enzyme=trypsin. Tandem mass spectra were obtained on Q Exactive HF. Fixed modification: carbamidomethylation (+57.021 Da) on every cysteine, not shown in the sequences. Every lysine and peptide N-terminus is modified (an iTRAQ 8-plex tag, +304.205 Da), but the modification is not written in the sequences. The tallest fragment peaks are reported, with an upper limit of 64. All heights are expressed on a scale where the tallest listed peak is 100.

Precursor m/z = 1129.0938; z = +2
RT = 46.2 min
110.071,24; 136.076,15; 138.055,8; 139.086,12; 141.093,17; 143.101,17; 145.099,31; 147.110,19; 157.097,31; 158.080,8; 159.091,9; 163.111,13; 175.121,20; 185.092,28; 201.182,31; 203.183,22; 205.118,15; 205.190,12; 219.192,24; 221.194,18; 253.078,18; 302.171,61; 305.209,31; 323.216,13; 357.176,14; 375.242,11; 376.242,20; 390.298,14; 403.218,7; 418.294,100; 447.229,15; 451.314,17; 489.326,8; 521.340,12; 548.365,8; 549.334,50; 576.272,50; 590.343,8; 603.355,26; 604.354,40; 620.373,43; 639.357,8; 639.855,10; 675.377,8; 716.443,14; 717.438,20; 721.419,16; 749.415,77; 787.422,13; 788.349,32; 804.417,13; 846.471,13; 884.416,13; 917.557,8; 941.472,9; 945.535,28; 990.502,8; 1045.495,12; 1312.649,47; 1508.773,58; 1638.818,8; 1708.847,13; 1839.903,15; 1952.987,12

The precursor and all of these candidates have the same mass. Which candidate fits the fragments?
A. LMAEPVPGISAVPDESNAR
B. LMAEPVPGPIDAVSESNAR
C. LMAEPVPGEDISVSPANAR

A fits best.

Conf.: near certain
Annotation:
  418.294 b1
  749.415 b4
  1508.773 y15
  576.272 y5
  549.334 b2
  1312.649 y13
  620.373 b3
  788.349 y7
  945.535 b6
  175.121 y1
  721.419 a4
  1839.903 y18
  447.229 y4
  390.298 a1
  846.471 b5
  1708.847 y17
  1045.495 y10
  521.340 a2